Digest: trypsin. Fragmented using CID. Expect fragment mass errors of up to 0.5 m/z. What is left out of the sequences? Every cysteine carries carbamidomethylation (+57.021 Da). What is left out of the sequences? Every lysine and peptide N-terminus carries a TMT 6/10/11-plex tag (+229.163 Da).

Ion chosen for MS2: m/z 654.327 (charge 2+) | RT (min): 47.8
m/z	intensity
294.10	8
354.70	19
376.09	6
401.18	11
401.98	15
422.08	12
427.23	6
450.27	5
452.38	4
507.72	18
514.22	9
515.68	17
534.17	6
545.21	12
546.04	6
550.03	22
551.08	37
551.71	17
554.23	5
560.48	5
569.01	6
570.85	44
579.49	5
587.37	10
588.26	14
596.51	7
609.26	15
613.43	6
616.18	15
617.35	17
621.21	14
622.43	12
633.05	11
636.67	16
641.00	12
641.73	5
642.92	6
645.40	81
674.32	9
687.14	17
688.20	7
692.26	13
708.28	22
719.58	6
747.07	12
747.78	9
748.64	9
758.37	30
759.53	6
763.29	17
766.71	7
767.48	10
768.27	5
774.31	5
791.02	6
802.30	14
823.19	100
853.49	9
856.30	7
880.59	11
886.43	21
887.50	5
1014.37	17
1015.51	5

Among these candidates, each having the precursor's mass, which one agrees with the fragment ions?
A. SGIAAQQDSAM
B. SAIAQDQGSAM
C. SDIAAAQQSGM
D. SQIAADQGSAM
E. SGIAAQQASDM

Pick C, SDIAAAQQSGM.

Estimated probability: 0.99
Annotation: 294.10: y3, 422.08: y4, 545.21: b3, 550.03: y5, 588.26: a4, 616.18: b4, 621.21: y6, 645.40: precursor-H2O++, 692.26: y7, 758.37: b6, 759.53: b6 isotope, 763.29: y8, 886.43: b7, 887.50: b7 isotope, 1014.37: b8, 1015.51: b8 isotope